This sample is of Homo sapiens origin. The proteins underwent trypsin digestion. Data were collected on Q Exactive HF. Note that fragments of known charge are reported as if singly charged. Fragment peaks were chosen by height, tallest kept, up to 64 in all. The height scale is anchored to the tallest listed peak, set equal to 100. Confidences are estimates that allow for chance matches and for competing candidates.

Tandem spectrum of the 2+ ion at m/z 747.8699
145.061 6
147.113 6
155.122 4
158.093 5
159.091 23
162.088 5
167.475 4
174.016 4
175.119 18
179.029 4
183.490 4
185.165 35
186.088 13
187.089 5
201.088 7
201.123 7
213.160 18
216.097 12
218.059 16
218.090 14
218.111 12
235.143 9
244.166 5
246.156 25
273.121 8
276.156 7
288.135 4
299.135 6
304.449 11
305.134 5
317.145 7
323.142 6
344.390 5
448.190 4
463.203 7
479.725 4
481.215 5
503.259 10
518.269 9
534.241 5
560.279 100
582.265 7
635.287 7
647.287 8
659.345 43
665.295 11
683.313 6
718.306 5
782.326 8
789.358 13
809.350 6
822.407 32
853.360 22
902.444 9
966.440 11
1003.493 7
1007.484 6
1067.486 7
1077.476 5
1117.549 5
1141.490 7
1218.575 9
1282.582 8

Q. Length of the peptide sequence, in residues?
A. Peptide length = 13 residues.

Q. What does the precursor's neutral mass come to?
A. The expression (m/z − 1.00728) × 2 evaluates to 1493.725 Da.

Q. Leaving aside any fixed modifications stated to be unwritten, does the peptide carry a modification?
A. Yes, the following: oxidation on M8.

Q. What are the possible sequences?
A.
* LVTNTLAM(+15.99)TEEEK: 99%

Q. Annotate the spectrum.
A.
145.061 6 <?>
147.113 6 <y1>
155.122 4 <?>
158.093 5 <?>
159.091 23 <?>
162.088 5 <?>
167.475 4 <?>
174.016 4 <?>
175.119 18 <?>
179.029 4 <?>
183.490 4 <?>
185.165 35 <a2>
186.088 13 <?>
187.089 5 <?>
201.088 7 <?>
201.123 7 <?>
213.160 18 <b2>
216.097 12 <?>
218.059 16 <?>
218.090 14 <?>
218.111 12 <?>
235.143 9 <?>
244.166 5 <?>
246.156 25 <?>
273.121 8 <?>
276.156 7 <y2>
288.135 4 <?>
299.135 6 <int. TNT-H2O>
304.449 11 <?>
305.134 5 <?>
317.145 7 <int. TNT>
323.142 6 <?>
344.390 5 <?>
448.190 4 <?>
463.203 7 <?>
479.725 4 <?>
481.215 5 <?>
503.259 10 <?>
518.269 9 <?>
534.241 5 <y4>
560.279 100 <?>
582.265 7 <y10-H2O++>
635.287 7 <y5>
647.287 8 <?>
659.345 43 <?>
665.295 11 <?>
683.313 6 <?>
718.306 5 <?>
782.326 8 <y6>
789.358 13 <y7-CH4SO>
809.350 6 <?>
822.407 32 <?>
853.360 22 <y7>
902.444 9 <y8-CH4SO>
966.440 11 <y8>
1003.493 7 <y9-CH4SO>
1007.484 6 <?>
1067.486 7 <y9>
1077.476 5 <?>
1117.549 5 <?>
1141.490 7 <?>
1218.575 9 <?>
1282.582 8 <y11>